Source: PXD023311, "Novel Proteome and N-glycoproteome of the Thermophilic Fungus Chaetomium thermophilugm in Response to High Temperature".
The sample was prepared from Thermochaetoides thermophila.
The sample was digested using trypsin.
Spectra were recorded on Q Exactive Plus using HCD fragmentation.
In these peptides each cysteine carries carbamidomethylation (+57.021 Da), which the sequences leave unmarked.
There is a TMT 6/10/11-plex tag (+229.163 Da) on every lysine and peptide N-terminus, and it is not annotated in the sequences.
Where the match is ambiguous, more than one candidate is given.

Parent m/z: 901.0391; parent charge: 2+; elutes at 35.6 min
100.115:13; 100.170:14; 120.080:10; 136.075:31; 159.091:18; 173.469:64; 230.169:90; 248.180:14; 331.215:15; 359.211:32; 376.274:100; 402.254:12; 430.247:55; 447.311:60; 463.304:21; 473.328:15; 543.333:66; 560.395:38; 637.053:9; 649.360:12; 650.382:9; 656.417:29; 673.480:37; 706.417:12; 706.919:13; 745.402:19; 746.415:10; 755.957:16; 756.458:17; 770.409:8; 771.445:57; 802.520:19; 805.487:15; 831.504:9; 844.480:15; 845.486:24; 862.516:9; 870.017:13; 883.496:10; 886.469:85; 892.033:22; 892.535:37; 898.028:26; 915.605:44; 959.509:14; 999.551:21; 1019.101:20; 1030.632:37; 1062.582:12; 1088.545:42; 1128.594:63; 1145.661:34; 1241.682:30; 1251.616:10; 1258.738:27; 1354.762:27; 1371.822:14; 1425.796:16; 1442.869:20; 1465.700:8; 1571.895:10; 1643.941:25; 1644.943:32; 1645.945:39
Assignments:
230.169  tag ion
331.215  a1
359.211  b1
376.274  y1
402.254  a2
430.247  b2
447.311  y2
543.333  b3
560.395  y3
656.417  b4
673.480  y4
771.445  b5
802.520  y5
886.469  b6
892.033  prec-H2O^2+
892.535  prec-H2O^2+ M+1
915.605  y6
999.551  b7
1030.632  y7
1128.594  b8
1145.661  y8
1241.682  b9
1258.738  y9
1354.762  b10
1371.822  y10
1425.796  b11
1442.869  y11
Best hit: EALLDDLELLAK (near certain, 99%)
PTMs: only the fixed ones | Formula: C76[13C]8H143N15[15N]2O25 | Calculated monoisotopic mass: 1800.0650 Da | Mass error: -0.8 ppm | Source protein: leucine--tRNA ligase (CTHT_0067600, G0SGU5) | Position in protein: 241-252 | Species: Chaetomium thermophilum | Observed mass: 1800.064 Da